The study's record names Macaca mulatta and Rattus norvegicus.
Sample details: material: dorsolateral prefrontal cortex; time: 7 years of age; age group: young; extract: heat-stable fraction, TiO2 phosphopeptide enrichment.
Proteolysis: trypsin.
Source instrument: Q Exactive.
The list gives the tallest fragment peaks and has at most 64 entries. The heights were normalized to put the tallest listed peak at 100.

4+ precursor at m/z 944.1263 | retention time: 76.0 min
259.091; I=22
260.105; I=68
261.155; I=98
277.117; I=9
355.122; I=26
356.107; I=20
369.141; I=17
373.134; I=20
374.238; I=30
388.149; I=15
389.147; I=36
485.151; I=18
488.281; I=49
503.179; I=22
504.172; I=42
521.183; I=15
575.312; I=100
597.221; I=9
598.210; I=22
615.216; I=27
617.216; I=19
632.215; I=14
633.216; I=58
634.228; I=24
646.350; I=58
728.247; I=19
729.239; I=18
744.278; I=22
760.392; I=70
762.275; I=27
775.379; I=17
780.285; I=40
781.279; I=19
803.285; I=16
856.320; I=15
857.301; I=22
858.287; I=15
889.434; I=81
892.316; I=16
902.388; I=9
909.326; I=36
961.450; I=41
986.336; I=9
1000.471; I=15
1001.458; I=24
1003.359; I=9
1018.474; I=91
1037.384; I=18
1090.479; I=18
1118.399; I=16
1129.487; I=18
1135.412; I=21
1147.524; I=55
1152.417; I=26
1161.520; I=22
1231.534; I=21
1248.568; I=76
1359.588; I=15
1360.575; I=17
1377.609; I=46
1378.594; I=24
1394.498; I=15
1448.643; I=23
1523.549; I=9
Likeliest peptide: MQEDEFEQDNQEQEDDNSNAETEEENASNINK
P(correct): 99%
Molecular formula: C147H221N43O72S | Calculated mass: 3772.4674 Da | Share of listed intensity explained: 69% | Cleavages seen: 21 of 31 | Order not fixed by the main ion series: M1-Q2, N10-E12, Q13-N19, N31-K32
Peak annotations:
mz,ion
261.16,y2
374.24,y3
488.28,y4
575.31,y5
646.35,y6
760.39,y7
889.43,y8
1018.47,y9
1147.52,y10
1248.57,y11
1377.61,y12
1448.64,y13
260.11,b2
389.15,b3
504.17,b4
633.22,b5
780.29,b6
909.33,b7
1037.38,b8
1152.42,b9
1523.55,b12
1000.47,y9-H2O
1001.46,y9-NH3
1231.53,y11-NH3
1359.59,y12-H2O
1360.58,y12-NH3
762.28,b6-H2O
259.09,internal EE
277.12,internal EF
355.12,internal QED-H2O
373.13,internal QED
521.18,internal EDEF